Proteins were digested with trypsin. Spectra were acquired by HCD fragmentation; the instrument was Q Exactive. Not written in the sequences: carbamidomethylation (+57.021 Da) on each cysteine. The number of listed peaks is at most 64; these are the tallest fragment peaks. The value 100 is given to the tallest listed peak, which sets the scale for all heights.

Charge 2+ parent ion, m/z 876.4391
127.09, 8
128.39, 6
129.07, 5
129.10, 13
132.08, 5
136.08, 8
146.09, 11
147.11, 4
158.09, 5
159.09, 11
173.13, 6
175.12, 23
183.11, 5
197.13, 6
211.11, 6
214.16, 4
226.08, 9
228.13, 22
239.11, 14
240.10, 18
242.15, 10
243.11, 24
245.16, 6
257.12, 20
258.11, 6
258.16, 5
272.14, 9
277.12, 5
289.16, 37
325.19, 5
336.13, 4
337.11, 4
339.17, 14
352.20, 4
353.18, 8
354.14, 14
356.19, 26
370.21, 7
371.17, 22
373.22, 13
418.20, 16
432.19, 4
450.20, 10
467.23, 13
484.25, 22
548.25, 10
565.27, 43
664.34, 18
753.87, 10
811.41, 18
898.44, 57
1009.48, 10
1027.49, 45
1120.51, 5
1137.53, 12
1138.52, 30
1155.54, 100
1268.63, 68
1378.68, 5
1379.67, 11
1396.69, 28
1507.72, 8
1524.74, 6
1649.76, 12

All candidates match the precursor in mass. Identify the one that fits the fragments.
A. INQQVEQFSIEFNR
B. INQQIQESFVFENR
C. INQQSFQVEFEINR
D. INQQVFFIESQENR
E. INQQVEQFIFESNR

B

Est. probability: 99%
Explained peaks:
- y1-NH3, 158.09
- y1, 175.12
- b2-NH3, 211.11
- internal QI-CO, 214.16
- b2, 228.13
- internal QE-H2O, 240.10
- internal QI, 242.15
- internal NQ, 243.11
- internal QQ, 257.12
- internal QE, 258.11
- y2-NH3, 272.14
- internal FE, 277.12
- y2, 289.16
- b3-NH3, 339.17
- b3, 356.19
- internal QQI, 370.21
- internal NQQ, 371.17
- y3, 418.20
- b4-NH3, 467.23
- b4, 484.25
- y4-NH3, 548.25
- y4, 565.27
- y5, 664.34
- y12-H2O++, 753.87
- y6, 811.41
- y7, 898.44
- y8-H2O, 1009.48
- y8, 1027.49
- y9-H2O, 1137.53
- y9-NH3, 1138.52
- y9, 1155.54
- y10, 1268.63
- y11-H2O, 1378.68
- y11-NH3, 1379.67
- y11, 1396.69
- y12-NH3, 1507.72
- y12, 1524.74